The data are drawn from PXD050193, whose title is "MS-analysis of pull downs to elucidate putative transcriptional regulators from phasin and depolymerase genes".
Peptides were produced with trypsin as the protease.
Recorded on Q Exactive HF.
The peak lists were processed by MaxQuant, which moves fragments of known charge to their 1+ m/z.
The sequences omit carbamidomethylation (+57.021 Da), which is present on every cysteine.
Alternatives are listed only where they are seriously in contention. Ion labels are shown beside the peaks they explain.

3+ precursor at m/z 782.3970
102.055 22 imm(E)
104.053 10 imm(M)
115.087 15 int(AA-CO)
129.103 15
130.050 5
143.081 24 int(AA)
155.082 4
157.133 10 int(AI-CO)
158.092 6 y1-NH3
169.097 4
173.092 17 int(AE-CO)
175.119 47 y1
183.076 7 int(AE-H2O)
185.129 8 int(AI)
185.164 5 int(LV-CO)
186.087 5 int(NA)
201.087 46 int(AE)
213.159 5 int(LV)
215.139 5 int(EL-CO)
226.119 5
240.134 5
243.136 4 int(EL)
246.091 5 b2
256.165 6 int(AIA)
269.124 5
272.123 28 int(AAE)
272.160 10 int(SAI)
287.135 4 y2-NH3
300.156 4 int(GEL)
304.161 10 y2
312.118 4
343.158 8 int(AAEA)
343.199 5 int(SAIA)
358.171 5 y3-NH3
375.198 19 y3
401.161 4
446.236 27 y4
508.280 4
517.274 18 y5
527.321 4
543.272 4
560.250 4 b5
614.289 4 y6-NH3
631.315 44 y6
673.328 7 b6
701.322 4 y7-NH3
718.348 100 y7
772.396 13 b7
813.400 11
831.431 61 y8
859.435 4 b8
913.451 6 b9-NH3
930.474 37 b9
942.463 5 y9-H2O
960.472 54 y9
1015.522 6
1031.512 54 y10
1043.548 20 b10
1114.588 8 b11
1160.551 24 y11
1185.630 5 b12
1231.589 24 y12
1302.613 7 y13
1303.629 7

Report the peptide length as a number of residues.
It has 23 residues.

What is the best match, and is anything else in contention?
1. MNKGELVSAIAAEAELSNAAAER (secure, 99%)

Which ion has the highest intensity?
m/z 718.348 is y7: the last 7 residues (SNAAAER), charge 1+.